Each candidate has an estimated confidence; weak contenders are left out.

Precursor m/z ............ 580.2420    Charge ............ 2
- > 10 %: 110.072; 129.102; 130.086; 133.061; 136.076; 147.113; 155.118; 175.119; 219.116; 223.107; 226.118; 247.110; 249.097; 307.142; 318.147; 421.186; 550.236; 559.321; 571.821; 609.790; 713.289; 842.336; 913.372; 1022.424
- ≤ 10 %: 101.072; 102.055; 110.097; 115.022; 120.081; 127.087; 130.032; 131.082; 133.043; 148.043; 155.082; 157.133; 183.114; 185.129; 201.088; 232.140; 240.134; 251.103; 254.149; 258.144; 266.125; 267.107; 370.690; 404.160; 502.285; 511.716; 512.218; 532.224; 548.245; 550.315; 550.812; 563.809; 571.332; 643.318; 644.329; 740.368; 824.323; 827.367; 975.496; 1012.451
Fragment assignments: immonium E = 102.055 | y1-H2O = 129.102 | y1-NH3 = 130.086 | immonium C(cam) = 133.043 | immonium Y = 136.076 | y1 = 147.113 | b2-CH4SO = 183.114 | int. AE = 201.088 | a2 = 219.116 | b2 = 247.110 | b3-CH4SO = 254.149 | y4-NH3++ = 267.107 | y2 = 307.142 | b3 = 318.147 | y3-NH3 = 404.160 | y3 = 421.186 | y4-H2O = 532.224 | precursor-CH4SO++ = 548.245 | y4 = 550.236 | y5 = 713.289 | y6-H2O = 824.323 | y6 = 842.336 | y7 = 913.372 | y8 = 1012.451
Match: M[Oxidation]VAEYENC[Carbamidomethyl]K
P(correct): 99%
Other candidates: -
Modifications: oxidation on M1 and carbamidomethylation on C8; Chemical formula: C47H74N12O18S2; Share of listed intensity explained: 54%; Cleavages seen: 8 of 8; Precursor neutral mass: 1158.469 Da

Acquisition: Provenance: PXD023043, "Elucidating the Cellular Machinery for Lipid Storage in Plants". Source species: Nicotiana benthamiana. The sample: material: leaf GFP affinity capture eluate; extract: GFP-Trap pull-down, in-gel trypsin digest. Digestion: trypsin. MS used: Q Exactive.